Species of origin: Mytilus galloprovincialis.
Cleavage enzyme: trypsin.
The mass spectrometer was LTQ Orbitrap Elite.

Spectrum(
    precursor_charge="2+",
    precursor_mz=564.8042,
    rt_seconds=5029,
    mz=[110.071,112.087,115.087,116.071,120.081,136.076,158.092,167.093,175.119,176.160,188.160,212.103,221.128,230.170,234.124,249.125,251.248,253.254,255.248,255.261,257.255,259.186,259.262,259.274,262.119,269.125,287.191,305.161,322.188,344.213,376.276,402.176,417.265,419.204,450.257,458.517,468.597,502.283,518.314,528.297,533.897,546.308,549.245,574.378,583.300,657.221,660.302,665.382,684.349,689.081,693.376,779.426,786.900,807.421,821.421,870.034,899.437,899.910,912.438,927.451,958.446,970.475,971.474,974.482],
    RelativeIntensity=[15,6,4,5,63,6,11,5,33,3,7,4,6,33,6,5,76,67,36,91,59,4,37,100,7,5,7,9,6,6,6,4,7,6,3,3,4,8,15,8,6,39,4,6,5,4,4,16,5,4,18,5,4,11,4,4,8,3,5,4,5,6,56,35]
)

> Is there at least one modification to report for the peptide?
Yes. Modification(s): a TMT 6/10/11-plex tag on the N-terminus.

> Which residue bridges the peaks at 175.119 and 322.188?
Spacing 147.069 -> phenylalanine (F), residue mass 147.068.

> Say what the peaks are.
y1 +R = 175.119 | y2 +F = 322.188 | y4 +FN = 583.300 | y5 +T = 684.349 | b1 +[+229.1629]-G = 287.191 | b2 +G = 344.213 | b4 +TT = 546.308 | b5 +F = 693.376 | b6 +N = 807.421 | y1-NH3 = 158.092 | y2-NH3 = 305.161 | y3-NH3 = 419.204 | b4-H2O = 528.297 | a3 = 417.265 | a4 = 518.314 | a5 = 665.382 | a6 = 779.426 | imm. R-NH3 = 112.087 | imm. F = 120.081 | whole tag = 230.170

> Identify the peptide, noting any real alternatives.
{"[+229.1629]-GGTTFNFR": "99%"}

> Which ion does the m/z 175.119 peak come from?
The peak at m/z 175.119 is the ion y1, which here means the last residue (R), charge 1+.

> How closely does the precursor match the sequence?
Referenced to the computed m/z of 564.8036, the error is +1.1 ppm.